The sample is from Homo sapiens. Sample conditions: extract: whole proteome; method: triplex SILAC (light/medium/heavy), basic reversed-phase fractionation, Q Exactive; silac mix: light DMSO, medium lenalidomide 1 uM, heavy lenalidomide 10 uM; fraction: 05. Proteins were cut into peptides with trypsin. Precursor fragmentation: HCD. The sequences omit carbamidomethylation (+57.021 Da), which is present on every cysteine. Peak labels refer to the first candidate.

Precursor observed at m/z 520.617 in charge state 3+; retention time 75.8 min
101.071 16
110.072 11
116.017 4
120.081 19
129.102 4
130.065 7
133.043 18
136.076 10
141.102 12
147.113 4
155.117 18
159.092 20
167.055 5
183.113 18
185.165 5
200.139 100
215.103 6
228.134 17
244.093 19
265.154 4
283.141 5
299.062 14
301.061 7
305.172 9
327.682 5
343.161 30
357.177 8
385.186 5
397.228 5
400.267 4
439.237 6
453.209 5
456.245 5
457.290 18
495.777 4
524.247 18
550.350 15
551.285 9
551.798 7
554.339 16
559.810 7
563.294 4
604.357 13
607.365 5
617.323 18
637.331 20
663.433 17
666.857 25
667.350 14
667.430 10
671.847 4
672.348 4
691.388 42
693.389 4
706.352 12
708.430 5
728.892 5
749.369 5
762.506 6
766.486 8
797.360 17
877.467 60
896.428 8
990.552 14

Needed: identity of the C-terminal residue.
K, lysine.

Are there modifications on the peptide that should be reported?
The answer is no.

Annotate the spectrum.
y1 +K 147.113
y3 +PR 400.267
y4 +G 457.290
y5 +F 604.357
y6 +S 691.388
y7 +W 877.467
y7++ 439.237
y8 +I 990.552
y8++ 495.777
y9++ +Q 559.810
y10++ +D 617.323
y11++ +V 666.857
b2 +NI 228.134
y1-H2O 129.102
a2 200.139
internal VD 215.103
internal DQ 244.093
internal VDQ 343.161
internal DQI 357.177
internal IVDQ 456.245
imm(Q) 101.071
imm(F) 120.081
imm(W) 159.092

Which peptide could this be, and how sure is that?
NIVDQIWSFGPRK 0.99

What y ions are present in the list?
y1, y3, y4, y5, y6, y7, y8, y9, y10 and y11.

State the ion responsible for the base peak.
What appears at m/z 200.139 is a2, namely the first 2 residues (NI), charge 1+, minus CO.

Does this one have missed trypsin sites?
1, located after R12.